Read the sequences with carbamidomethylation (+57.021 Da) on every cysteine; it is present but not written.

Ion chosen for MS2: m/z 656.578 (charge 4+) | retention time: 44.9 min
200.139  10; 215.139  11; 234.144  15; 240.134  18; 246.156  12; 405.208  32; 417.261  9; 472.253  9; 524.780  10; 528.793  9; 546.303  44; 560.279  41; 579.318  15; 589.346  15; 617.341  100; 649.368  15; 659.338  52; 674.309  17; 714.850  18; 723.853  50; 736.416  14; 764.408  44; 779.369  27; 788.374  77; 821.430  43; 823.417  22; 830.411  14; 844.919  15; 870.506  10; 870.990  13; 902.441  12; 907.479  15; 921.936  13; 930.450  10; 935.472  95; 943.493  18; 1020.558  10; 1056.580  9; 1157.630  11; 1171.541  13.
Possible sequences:
1. RLFEAFGNIEECTILRGPDGNSK (confidence 99%)
Modified residues: only the fixed ones | Explained intensity: 82% | Precursor neutral mass: 2622.283 Da
Fragment assignments:
200.139  10 "n/a"; 215.139  11 "internal TI"; 234.144  15 "y2"; 240.134  18 "n/a"; 246.156  12 "n/a"; 405.208  32 "y4"; 417.261  9 "b3"; 472.253  9 "y9++"; 524.780  10 "b9++"; 528.793  9 "y10++"; 546.303  44 "b4"; 560.279  41 "n/a"; 579.318  15 "y11++"; 589.346  15 "a5"; 617.341  100 "b5"; 649.368  15 "n/a"; 659.338  52 "y12++"; 674.309  17 "y7"; 714.850  18 "y13-H2O++"; 723.853  50 "y13++"; 736.416  14 "a6"; 764.408  44 "b6"; 779.369  27 "y14-H2O++"; 788.374  77 "y14++"; 821.430  43 "b7"; 823.417  22 "n/a"; 830.411  14 "y8"; 844.919  15 "y15++"; 870.506  10 "n/a"; 870.990  13 "n/a"; 902.441  12 "n/a"; 907.479  15 "a8"; 921.936  13 "y17-NH3++"; 930.450  10 "y17++"; 935.472  95 "b8"; 943.493  18 "y9"; 1020.558  10 "n/a"; 1056.580  9 "y10"; 1157.630  11 "y11"; 1171.541  13 "n/a".

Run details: The sample comes from Homo sapiens. The sample: method: Orbitrap Fusion Lumos, label-free. The peptides result from digestion with trypsin. Precursors were fragmented using HCD.